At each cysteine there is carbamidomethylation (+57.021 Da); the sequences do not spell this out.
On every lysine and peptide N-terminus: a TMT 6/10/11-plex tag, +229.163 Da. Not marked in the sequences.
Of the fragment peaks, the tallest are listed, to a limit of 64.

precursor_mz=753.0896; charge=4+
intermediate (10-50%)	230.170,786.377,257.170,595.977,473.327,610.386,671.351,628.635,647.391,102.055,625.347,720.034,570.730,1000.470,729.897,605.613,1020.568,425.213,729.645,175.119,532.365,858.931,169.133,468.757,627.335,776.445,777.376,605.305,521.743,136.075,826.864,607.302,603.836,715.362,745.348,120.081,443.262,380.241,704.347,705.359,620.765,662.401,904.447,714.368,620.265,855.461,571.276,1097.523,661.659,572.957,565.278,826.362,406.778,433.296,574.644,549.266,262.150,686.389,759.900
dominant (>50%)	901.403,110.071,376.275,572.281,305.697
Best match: RKS[+79.9663]IDDSEM[+15.9949]ES[+79.9663]PVDDVFYSR (prob. 98%)
Theoretical neutral mass: 3008.3281 Da
Share of listed intensity explained: 32%
Cleavages seen: 10 of 19
Precursor neutral mass: 3008.329 Da
Order not shown by the fragments: R1-D6, S7-S11
Labelled peaks:
- 102.055: E immonium
- 120.081: F immonium
- 136.075: Y immonium
- 175.119: y1
- 230.170: tag ion
- 262.150: y2
- 406.778: b3-H3PO4^2
- 425.213: y3
- 549.266: y9^2
- 572.281: y4
- 627.335: b6^2
- 671.351: y5
- 686.389: b8-H3PO4^2
- 759.900: b9-H3PO4^2
- 786.377: y6
- 901.403: y7
- 1000.470: y8
- 1097.523: y9

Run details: The sample material stems from Danio rerio. The sample: material: liver; extract: IMAC phosphopeptide enrichment; tmt mix: wild type and elovl6 knockout livers. Enzymatic digestion was performed using trypsin. These are HCD spectra acquired on Q Exactive Plus.